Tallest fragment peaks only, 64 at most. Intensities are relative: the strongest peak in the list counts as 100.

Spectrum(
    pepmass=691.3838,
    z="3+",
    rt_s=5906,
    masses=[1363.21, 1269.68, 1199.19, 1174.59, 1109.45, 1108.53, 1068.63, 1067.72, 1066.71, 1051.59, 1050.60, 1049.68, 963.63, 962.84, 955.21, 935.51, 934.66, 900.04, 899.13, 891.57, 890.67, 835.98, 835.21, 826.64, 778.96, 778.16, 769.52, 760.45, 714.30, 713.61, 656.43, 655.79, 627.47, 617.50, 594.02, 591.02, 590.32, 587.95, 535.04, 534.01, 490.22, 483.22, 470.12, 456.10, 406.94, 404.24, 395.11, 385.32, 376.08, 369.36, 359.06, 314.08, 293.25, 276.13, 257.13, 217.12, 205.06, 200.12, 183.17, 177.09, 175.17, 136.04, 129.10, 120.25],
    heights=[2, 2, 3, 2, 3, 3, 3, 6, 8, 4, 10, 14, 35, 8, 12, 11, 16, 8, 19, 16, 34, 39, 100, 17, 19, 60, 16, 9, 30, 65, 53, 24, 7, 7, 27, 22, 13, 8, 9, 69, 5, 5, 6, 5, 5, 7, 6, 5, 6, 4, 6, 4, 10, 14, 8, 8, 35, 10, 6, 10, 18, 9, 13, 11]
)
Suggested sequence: FGAQNEDMLPSILVLLRR, probability 99%
Mods: none
Precursor mass error: +2.3 ppm
Matched intensity: 56%
From protein: Coatomer subunit gamma (copg1.S, A0A974HM99)
Observed mass: 2071.130 Da
Peak annotations: 175.17 (y1), 177.09 (a2), 205.06 (b2), 276.13 (b3), 314.08 (y2-NH3), 385.32 (y6(2+)), 404.24 (b4), 490.22 (a5), 534.01 (y9(2+)), 590.32 (y10(2+)), 655.79 (y11(2+)), 656.43 (y5), 713.61 (y12(2+)), 769.52 (y6), 778.16 (y13(2+)), 835.21 (y14(2+)), 899.13 (y15(2+)), 934.66 (y16(2+)), 962.84 (y17(2+)), 1049.68 (y9-NH3), 1050.60 (y9-NH3 13C), 1066.71 (y9), 1067.72 (y9 13C)

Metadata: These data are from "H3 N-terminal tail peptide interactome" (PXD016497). Source species: Xenopus laevis. Sample details: material: egg extract; extract: biotinylated H3.3 N-terminal tail peptide pull-down, streptavidin beads. Peptides were generated by digestion with trypsin. Instrument: Orbitrap Fusion; fragmentation: HCD. MS2 resolution: low (0.5 m/z tolerance).